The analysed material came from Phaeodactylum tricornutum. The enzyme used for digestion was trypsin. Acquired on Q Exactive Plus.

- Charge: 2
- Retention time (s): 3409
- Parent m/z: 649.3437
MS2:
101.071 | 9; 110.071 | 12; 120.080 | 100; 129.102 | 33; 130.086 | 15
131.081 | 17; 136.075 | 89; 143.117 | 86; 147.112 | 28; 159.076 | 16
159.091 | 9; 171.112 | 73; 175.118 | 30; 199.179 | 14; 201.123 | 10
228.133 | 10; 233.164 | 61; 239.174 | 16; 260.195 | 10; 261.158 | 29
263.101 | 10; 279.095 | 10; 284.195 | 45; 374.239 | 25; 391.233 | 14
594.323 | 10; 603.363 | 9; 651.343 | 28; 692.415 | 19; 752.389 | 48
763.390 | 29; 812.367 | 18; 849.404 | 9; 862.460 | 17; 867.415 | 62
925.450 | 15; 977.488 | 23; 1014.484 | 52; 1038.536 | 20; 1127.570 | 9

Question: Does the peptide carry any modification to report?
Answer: No, none.

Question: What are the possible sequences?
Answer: GLLFDTGGYNIK
How sure: almost certain

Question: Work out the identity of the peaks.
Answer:
147.11,y1
260.20,y2
374.24,y3
594.32,y5
651.34,y6
752.39,y7
867.42,y8
1014.48,y9
1127.57,y10
171.11,b2
284.20,b3
129.10,y1-H2O
130.09,y1-NH3
849.40,y8-H2O
143.12,a2
131.08,internal TG-CO
159.08,internal TG
228.13,internal NI
233.16,internal LF-CO
261.16,internal LF
263.10,internal FD
120.08,immonium F
136.08,immonium Y